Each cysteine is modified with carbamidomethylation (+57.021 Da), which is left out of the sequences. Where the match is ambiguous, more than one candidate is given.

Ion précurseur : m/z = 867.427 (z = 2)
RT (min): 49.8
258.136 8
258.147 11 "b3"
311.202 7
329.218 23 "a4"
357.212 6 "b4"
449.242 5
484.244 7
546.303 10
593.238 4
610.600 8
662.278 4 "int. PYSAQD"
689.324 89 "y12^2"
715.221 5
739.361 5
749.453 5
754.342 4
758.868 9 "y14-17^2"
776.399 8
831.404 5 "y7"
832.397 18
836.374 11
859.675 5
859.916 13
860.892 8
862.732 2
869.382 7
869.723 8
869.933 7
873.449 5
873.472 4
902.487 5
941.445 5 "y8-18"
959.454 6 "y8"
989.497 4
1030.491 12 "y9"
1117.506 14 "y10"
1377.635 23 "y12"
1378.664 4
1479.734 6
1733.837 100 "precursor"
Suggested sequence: SLGVPYSAQDVENAQR
How sure: high
Calculated mass: 1732.8380 Da
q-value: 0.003
Protein: cytochrome-c oxidase (SAMN05444388_105281, A0A1M5PA30)
Location: 645-660

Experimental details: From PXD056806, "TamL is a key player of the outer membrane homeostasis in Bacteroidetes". Biological source: Flavobacterium johnsoniae. Experimental condition: medium: CYE medium. The protease used was trypsin. Instrument used: timsTOF Pro.